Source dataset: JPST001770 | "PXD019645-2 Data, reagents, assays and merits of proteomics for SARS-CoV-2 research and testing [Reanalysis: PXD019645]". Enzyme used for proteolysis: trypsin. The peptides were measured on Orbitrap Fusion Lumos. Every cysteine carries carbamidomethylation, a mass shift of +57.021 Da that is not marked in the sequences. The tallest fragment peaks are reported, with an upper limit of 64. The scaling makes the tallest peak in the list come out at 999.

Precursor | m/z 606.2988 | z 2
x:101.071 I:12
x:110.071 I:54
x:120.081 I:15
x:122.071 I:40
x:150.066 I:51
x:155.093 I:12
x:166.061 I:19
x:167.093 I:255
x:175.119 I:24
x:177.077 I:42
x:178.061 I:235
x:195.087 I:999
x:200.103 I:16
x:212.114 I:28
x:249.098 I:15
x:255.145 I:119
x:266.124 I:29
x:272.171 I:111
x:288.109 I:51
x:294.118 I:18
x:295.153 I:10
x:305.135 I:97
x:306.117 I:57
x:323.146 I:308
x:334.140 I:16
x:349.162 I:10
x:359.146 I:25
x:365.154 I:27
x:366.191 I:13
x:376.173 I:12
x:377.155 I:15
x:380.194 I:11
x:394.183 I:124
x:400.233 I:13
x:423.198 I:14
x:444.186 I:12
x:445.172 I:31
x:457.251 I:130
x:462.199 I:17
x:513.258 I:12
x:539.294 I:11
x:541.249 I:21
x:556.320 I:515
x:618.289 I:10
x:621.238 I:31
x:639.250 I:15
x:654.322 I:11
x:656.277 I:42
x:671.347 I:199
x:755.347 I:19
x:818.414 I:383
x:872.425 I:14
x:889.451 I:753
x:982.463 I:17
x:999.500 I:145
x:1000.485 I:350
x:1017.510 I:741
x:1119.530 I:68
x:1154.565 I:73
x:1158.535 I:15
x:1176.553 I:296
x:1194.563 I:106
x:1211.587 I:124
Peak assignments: 175.119 y1, 272.171 y2, 400.233 y3, 457.251 y4, 556.320 y5, 671.347 y6, 818.414 y7, 889.451 y8, 1017.510 y9, 1154.565 y10, 195.087 b2, 323.146 b3, 394.183 b4, 541.249 b5, 656.277 b6, 755.347 b7, 255.145 y2-17, 539.294 y5-17, 654.322 y6-17, 872.425 y8-17, 999.500 y9-18, 1000.485 y9-17, 177.077 b2-18, 305.135 b3-18, 306.117 b3-17, 376.173 b4-18, 377.155 b4-17, 639.250 b6-17, 462.199 b9-17^2, 167.093 a2, 295.153 a3, 513.258 a5, 1211.587 parent, 200.103 int. QA, 266.124 int. HQ, 334.140 int. AFD, 101.071 immonium Q, 110.071 immonium H, 120.081 immonium F
Assignment: GHQAFDVGQPR (prob. 0.99)
Formula: C52H78N18O16
Calculated monoisotopic mass: 1210.5843 Da
Precursor mass error: -1.0 ppm
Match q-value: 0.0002
Residues whose order the peaks leave open: none